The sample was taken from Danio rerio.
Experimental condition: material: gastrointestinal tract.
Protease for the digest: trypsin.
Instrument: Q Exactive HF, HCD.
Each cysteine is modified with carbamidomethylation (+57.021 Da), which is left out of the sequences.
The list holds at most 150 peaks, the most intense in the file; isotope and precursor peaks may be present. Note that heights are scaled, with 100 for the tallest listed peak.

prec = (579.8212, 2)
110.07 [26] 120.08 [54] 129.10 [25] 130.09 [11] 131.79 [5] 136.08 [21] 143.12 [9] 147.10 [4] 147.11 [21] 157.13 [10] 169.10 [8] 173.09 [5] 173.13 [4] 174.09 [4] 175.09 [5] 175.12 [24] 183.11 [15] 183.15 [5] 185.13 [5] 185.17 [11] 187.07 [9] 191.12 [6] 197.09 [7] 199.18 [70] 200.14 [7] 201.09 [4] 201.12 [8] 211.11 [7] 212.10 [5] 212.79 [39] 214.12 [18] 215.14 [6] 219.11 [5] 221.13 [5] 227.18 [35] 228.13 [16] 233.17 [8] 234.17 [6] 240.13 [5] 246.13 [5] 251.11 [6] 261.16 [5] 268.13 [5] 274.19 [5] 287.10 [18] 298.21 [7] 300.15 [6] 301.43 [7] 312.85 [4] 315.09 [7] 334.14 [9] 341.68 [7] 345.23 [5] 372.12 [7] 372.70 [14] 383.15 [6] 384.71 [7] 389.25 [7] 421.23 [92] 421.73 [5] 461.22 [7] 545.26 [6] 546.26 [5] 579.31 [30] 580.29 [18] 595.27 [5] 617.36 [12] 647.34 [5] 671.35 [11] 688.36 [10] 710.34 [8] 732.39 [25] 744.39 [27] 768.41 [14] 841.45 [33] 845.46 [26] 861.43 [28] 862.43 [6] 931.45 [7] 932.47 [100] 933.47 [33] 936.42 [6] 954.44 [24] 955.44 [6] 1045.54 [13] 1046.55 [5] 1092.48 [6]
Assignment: LLAEDLDTIR (confidence 99%)
Mods: none
Monoisotopic mass: 1157.6292 Da
Matched intensity: 25%
Species: Danio rerio
Neutral mass: 1157.628 Da
Fragment matches: y8 (932.47) | a2 (199.18) | b2 (227.18) | y7 (861.43) | y6 (732.39) | y1 (175.12) | y5 (617.36) | y3 (389.25) | b3 (298.21) | y7 isotope (862.43)